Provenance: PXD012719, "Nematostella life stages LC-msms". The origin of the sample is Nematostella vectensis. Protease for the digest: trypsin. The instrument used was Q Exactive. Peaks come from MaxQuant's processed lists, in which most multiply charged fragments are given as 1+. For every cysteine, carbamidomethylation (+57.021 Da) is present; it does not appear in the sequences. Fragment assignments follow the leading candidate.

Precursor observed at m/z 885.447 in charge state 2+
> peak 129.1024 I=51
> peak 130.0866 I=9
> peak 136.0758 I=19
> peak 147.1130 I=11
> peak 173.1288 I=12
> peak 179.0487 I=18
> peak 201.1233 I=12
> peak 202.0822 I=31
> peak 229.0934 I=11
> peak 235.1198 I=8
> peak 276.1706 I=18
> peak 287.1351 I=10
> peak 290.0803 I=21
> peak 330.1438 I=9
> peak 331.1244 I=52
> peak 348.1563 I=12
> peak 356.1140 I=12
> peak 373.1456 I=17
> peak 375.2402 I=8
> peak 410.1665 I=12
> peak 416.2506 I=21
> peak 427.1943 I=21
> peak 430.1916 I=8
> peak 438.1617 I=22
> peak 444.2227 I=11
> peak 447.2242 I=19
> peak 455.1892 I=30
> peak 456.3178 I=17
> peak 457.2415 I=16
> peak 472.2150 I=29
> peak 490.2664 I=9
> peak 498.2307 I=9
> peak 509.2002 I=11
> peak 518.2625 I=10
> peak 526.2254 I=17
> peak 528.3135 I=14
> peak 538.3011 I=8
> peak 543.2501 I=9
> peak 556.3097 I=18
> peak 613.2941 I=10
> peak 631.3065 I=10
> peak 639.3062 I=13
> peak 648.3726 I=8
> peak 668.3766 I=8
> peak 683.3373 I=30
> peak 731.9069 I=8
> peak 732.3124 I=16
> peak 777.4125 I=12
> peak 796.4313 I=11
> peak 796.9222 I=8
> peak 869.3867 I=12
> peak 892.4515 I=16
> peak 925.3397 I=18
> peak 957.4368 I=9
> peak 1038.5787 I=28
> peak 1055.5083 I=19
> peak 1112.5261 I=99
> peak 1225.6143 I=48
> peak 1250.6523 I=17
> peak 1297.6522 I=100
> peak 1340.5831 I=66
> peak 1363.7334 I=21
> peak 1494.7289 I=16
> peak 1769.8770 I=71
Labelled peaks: y1 at 179.0487, y7 at 869.3867, y13 at 1494.7289, b2 at 276.1706, b3 at 375.2402, b4 at 490.2664, b9 at 1038.5787, b11 at 1250.6523, b12 at 1363.7334, b13 2+ at 731.9069, b14 2+ at 796.4313, y2-H2O at 290.0803
Match: FKVDNAILHPDIVEC, probability 99%
Modified residues: only the fixed ones
Molecular formula: C79H124N20O24S
Matched intensity: 14%
Cleavages seen: 9 of 14
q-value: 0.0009
Protein match: Xaa-Pro dipeptidase (NEMVEDRAFT_v1g236342, A7RHF5)
Protein's organism: Nematostella vectensis